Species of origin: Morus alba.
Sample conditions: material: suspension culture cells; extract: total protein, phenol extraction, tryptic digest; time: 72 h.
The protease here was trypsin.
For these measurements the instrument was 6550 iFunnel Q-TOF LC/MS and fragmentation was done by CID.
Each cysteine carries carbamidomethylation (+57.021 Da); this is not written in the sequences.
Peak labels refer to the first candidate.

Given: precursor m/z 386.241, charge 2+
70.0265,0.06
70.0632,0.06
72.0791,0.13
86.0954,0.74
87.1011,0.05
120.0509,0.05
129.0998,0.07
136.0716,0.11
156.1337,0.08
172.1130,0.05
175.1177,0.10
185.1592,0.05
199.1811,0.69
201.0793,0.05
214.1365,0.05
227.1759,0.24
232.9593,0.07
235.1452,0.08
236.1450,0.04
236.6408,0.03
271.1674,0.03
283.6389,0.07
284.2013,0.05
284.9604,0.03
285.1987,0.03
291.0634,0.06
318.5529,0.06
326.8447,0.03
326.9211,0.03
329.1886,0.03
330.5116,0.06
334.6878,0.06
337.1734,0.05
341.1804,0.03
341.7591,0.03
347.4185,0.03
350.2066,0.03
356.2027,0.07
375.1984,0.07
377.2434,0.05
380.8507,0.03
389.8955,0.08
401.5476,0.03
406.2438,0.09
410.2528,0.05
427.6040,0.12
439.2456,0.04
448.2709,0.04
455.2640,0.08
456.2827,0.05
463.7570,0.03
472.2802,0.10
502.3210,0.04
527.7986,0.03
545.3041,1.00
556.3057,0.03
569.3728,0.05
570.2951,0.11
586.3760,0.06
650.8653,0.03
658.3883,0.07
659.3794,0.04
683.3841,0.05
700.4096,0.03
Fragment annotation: 175.12 y1 +R, 375.20 y3 +AE, 545.30 y5 +GL, 658.39 y6 +I, 227.18 b2 +LI, 199.18 a2, 86.10 imm. L/I
Rank 1: LIGLAER
Confidence in the match: strong, 95%
Elemental formula: C34H62N10O10; Calculated mass: 770.4650 Da; Explained intensity: 49%; Bond coverage: 4 of 6; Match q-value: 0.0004; Protein match: Chaperone protein (L484_004713, W9RSC3); Position in protein: 560-566; Neutral mass: 770.467 Da